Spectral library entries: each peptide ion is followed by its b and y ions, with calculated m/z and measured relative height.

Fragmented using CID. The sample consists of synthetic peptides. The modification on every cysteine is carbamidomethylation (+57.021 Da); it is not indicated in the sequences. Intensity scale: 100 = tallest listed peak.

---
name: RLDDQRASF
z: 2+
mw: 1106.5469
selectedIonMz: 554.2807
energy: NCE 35
msms:
  253.118: 3  # y2
  270.192: 2  # b2
  385.219: 17  # b3
  392.707: 8  # b6++
  419.688: 2  # y7++
  428.225: 5  # b7++
  471.741: 5  # b8++
  480.257: 2  # y4
  500.246: 100  # b4
  608.315: 84  # y5
  628.305: 1  # b5
  723.342: 12  # y6
  838.369: 6  # y7
  951.453: 2  # y8

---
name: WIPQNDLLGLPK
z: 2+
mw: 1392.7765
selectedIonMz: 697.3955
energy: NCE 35
msms:
  244.166: 2  # y2
  300.171: 4  # b2
  414.271: 1  # y4
  547.814: 100  # y10++
  869.509: 2  # y8
  1094.620: 25  # y10
  1150.625: 2  # b10

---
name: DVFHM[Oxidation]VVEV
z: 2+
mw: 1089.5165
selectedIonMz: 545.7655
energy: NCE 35
msms:
  215.103: 2  # b2
  247.129: 18  # y2
  346.197: 8  # y3
  373.171: 2  # b6++
  422.705: 19  # b7++
  438.718: 2  # y7++
  445.266: 1  # y4
  487.226: 100  # b8++
  488.252: 33  # y8++
  499.230: 1  # b4
  729.360: 1  # y6
  745.334: 20  # b6
  844.402: 79  # b7
  876.428: 3  # y7
  973.445: 33  # b8

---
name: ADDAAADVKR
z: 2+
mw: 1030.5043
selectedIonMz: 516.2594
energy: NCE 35
msms:
  175.119: 4  # y1
  187.071: 9  # b2
  294.677: 3  # y5++
  302.098: 30  # b3
  303.214: 6  # y2
  330.195: 9  # y6++
  365.714: 39  # y7++
  373.135: 17  # b4
  402.282: 34  # y3
  423.227: 100  # y8++
  429.204: 2  # b9++
  444.173: 19  # b5
  480.741: 22  # y9++
  588.346: 68  # y5
  630.237: 8  # b7
  659.383: 57  # y6
  729.305: 5  # b8
  730.421: 13  # y7
  845.448: 8  # y8
  857.400: 3  # b9

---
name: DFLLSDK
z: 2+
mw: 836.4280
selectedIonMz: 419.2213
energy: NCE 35
msms:
  262.140: 2  # y2
  263.103: 48  # b2
  349.172: 22  # y3
  361.708: 2  # y6++
  376.187: 27  # b3
  462.256: 52  # y4
  489.271: 10  # b4
  575.340: 100  # y5
  576.303: 36  # b5

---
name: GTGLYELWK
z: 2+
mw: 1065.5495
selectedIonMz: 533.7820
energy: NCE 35
msms:
  159.076: 5  # b2
  216.098: 3  # b3
  329.182: 27  # b4
  333.192: 17  # y2
  446.276: 8  # y3
  454.747: 17  # y7++
  492.245: 12  # b5
  505.271: 6  # y8++
  575.319: 21  # y4
  621.288: 4  # b6
  734.372: 11  # b7
  738.382: 100  # y5
  851.466: 7  # y6
  908.488: 59  # y7
  920.451: 19  # b8

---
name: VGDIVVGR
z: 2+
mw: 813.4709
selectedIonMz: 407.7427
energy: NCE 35
msms:
  157.097: 10  # b2
  175.119: 8  # y1
  232.140: 22  # y2
  272.124: 25  # b3
  329.698: 4  # y6++
  331.209: 57  # y3
  358.208: 11  # y7++
  385.208: 55  # b4
  430.277: 100  # y4
  484.277: 34  # b5
  543.361: 22  # y5
  583.345: 13  # b6
  640.366: 3  # b7
  658.388: 30  # y6
  715.410: 18  # y7

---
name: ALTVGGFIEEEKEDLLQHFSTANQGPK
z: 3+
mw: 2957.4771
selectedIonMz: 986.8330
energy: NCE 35
msms:
  286.176: 1  # b3
  301.187: 1  # y3
  429.246: 1  # y4
  543.289: 8  # y5
  614.326: 3  # y6
  646.356: 2  # b7
  664.341: 3  # y12++
  715.373: 6  # y7
  720.883: 15  # y13++
  759.440: 2  # b8
  778.397: 3  # y14++
  802.405: 27  # y8
  816.412: 2  # b15++
  842.918: 4  # y15++
  888.483: 1  # b9
  906.966: 10  # y16++
  936.983: 2  # b17++
  949.474: 26  # y9
  971.487: 7  # y17++
  1005.513: 6  # b18++
  1036.008: 10  # y18++
  1079.047: 10  # b19++
  1086.533: 18  # y10
  1100.529: 31  # y19++
  1122.563: 3  # b20++
  1146.568: 2  # b11
  1157.072: 38  # y20++
  1208.605: 2  # b22++
  1214.591: 7  # y11
  1230.606: 15  # y21++
  1259.116: 31  # y22++
  1265.627: 2  # b23++
  1274.663: 1  # b12
  1287.627: 100  # y23++
  1327.675: 3  # y12
  1329.656: 5  # b24++
  1337.161: 22  # y24++
  1358.167: 2  # b25++
  1387.685: 23  # y25++
  1403.705: 2  # b13
  1440.759: 2  # y13
  1518.732: 6  # b14
  1631.816: 1  # b15
  1744.900: 2  # b16
  1872.959: 3  # b17

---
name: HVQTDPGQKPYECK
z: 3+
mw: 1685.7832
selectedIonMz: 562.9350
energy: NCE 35
msms:
  237.135: 5  # b2
  307.143: 4  # y2
  544.778: 2  # b10++
  553.769: 100  # y9++
  581.268: 68  # b5
  690.831: 2  # b12++
  696.302: 4  # y5
  725.835: 4  # y12++
  775.369: 2  # y13++
  863.401: 2  # b8

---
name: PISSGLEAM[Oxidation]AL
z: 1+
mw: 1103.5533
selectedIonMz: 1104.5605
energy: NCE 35
msms:
  350.174: 2  # y3
  385.208: 3  # b4
  421.212: 5  # y4
  442.230: 4  # b5
  550.254: 4  # y5
  555.314: 21  # b6
  663.338: 7  # y6
  684.356: 55  # b7
  720.360: 9  # y7
  755.393: 70  # b8
  807.392: 15  # y8
  894.424: 40  # y9
  902.429: 58  # b9
  973.466: 100  # b10
  1007.508: 2  # y10

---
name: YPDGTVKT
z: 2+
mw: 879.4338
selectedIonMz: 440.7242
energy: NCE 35
msms:
  248.160: 8  # y2
  261.123: 25  # b2
  310.666: 1  # y6++
  347.229: 8  # y3
  359.193: 100  # y7++
  376.150: 16  # b3
  381.195: 26  # b7++
  448.277: 2  # y4
  505.298: 16  # y5
  534.219: 3  # b5
  620.325: 60  # y6
  633.288: 41  # b6
  717.378: 51  # y7
  761.383: 39  # b7

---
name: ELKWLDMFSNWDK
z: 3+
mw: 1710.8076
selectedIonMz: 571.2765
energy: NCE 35
msms:
  262.140: 4  # y2
  325.151: 10  # y5++
  398.685: 49  # y6++
  448.219: 6  # y3
  458.733: 6  # b7++
  464.205: 27  # y7++
  521.719: 12  # y8++
  532.268: 10  # b8++
  557.308: 8  # b4
  562.262: 27  # y4
  649.294: 100  # y5
  670.392: 4  # b5
  671.300: 2  # y10++
  735.348: 10  # y11++
  783.358: 4  # b12++
  785.419: 6  # b6
  796.362: 57  # y6
  916.460: 4  # b7
  927.403: 8  # y7
  1042.430: 2  # y8

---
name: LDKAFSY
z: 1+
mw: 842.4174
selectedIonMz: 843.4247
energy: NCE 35
msms:
  269.113: 2  # y2
  357.213: 15  # b3
  416.182: 6  # y3
  428.250: 42  # b4
  487.219: 2  # y4
  575.319: 100  # b5
  615.314: 33  # y5
  662.351: 92  # b6
  730.341: 5  # y6